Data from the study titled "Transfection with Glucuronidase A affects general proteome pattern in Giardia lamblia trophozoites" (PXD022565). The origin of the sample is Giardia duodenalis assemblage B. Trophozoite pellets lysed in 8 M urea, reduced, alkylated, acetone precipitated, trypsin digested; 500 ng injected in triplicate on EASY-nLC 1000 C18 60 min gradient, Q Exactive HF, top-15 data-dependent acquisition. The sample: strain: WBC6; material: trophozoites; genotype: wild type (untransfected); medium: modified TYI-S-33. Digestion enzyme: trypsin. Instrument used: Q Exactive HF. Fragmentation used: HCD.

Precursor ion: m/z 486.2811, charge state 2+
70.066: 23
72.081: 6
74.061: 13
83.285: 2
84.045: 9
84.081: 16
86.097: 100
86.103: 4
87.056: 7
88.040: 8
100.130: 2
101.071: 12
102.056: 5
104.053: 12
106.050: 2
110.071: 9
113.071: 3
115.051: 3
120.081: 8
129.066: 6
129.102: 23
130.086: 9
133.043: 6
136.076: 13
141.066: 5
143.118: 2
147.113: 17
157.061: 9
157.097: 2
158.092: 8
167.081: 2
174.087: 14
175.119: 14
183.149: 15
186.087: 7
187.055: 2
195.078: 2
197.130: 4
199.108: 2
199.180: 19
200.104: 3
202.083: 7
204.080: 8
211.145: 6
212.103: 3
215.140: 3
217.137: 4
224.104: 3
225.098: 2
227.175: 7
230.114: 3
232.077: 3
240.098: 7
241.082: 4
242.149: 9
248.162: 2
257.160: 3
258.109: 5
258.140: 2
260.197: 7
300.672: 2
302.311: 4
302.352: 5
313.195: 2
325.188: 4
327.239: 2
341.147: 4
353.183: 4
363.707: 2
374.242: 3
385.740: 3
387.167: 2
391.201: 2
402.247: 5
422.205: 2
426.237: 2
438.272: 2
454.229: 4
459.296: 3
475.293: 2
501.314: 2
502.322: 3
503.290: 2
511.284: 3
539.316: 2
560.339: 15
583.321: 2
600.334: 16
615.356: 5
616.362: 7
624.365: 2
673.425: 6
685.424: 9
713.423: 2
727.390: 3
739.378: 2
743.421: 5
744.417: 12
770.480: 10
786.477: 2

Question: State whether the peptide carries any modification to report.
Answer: None to report.

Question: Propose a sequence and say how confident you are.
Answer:
  NSPITAQIK [99%]

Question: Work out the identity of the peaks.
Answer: y1 at 147.113, y2 at 260.197, y4 at 459.296, y5 at 560.339, y6 at 673.425, y7 at 770.480, y7++ at 385.740, b2 at 202.083, y1-H2O at 129.102, y1-NH3 at 130.086, a1 at 87.056, a2 at 174.087, internal PITAQ at 511.284, imm. P at 70.066, imm. T at 74.061, imm. Q-NH3 at 84.045, imm. K-NH3 at 84.081, imm. L/I at 86.097, imm. Q at 101.071